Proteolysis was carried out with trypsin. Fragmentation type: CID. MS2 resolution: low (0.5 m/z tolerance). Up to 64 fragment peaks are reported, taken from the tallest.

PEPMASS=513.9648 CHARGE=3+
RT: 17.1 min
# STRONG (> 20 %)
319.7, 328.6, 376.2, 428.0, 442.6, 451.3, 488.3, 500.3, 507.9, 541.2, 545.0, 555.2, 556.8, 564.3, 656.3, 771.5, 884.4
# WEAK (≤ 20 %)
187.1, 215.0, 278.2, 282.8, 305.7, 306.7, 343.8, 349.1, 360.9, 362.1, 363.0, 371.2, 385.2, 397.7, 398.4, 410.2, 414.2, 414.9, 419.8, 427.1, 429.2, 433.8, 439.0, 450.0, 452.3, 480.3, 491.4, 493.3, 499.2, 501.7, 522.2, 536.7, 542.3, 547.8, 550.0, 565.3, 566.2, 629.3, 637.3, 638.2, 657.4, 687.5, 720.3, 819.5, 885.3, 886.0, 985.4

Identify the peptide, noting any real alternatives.
* [iTRAQ8plex]-TSYYRNK[iTRAQ8plex] (very likely, 95%)

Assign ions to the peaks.
b3²⁺ at 328.6; b4²⁺ at 410.2; y4²⁺ at 442.6; y1 at 451.3; y1+i at 452.3; b5²⁺ at 488.3; b2 at 493.3; precursor-H2O³⁺ at 507.9; b6²⁺ at 545.0; b3-H2O at 638.2; b3 at 656.3; b3+i at 657.4; b4 at 819.5; y4 at 884.4; y4+i at 885.3